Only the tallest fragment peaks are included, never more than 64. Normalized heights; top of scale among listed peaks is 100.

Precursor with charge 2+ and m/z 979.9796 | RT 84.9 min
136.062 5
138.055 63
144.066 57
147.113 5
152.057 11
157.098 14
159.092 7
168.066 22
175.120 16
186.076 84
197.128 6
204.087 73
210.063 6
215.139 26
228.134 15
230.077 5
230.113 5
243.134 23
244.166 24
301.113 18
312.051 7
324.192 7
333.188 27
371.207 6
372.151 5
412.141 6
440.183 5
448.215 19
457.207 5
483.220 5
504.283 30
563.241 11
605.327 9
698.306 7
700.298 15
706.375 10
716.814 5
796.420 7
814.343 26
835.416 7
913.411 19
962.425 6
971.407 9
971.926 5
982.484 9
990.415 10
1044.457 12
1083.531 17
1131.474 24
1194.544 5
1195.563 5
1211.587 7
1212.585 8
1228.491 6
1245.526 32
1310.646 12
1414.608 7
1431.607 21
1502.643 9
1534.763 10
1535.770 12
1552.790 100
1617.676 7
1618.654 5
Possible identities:
* EIVQTFETTPYPK plus O-linked sugar of composition HexNAc2 (+406.159 Da), site not determined	good
Observed mass: 1957.945 Da
Annotated peaks: ox HexNAc fragment = 138.055, ox HexNAc fragment = 144.066, y1 = 147.113, ox HexNAc-2H2O = 168.066, ox HexNAc-H2O = 186.076, ox HexNAc = 204.087, a2 = 215.139, int(VQ) = 228.134, int(QT) = 230.113, b2 = 243.134, y2 = 244.166, b3-H2O = 324.192, y4 = 504.283, y5 = 605.327, y6 = 706.375, y7 = 835.416, y8 = 982.484, y9 = 1083.531, y10-NH3 = 1194.544, y10 = 1211.587, y10 isotope = 1212.585, y11 = 1310.646, Y0 = 1552.790

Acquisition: The study covers Caenorhabditis elegans and Homo sapiens. Cleavage enzyme: trypsin. Instrument = Q Exactive HF; fragmentation = HCD.